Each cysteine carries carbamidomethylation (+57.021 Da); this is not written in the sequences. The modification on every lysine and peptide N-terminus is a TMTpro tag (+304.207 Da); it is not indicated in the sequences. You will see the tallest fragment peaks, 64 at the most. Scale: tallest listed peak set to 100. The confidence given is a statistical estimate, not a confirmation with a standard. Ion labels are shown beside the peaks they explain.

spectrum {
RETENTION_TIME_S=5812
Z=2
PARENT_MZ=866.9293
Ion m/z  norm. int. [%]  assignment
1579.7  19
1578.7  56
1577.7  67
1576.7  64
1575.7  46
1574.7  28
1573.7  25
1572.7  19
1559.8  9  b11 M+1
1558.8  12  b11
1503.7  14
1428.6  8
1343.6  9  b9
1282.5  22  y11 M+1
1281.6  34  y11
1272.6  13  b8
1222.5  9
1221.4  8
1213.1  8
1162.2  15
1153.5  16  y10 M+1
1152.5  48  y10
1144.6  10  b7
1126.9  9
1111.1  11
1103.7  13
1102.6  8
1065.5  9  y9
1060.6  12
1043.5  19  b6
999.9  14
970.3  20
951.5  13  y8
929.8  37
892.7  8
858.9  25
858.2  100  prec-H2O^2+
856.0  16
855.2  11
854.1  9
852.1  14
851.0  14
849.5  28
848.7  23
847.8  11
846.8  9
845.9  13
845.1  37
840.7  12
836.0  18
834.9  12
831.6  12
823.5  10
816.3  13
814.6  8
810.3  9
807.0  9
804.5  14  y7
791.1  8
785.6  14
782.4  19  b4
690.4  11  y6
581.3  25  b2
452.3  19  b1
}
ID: FESNFNTQATNR (high)
Molecular formula: C68[13C]7H114N20[15N]2O25 | Bonds covered: 10 of 11 | Protein: Lysozyme C (LYZ, P00698) | Taxon: Gallus gallus | Stretches of unproven order: T10-N11

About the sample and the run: The biological source of the sample is Homo sapiens. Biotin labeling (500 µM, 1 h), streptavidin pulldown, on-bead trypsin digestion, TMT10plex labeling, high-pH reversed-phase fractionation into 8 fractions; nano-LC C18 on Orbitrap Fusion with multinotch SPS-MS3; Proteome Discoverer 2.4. Experimental condition: strain: HEK293A; material: cells; extract: streptavidin pulldown of biotinylated proteins; multiplexed conditions: Galphaq(Q209L)-TurboID, Galphaq(wild type)-TurboID, TurboID-CaaX control. Proteolysis: trypsin. The fragmentation method was CID, and the measurements were made on Orbitrap Fusion. Low-resolution MS/MS; allow 0.5 m/z on fragment masses.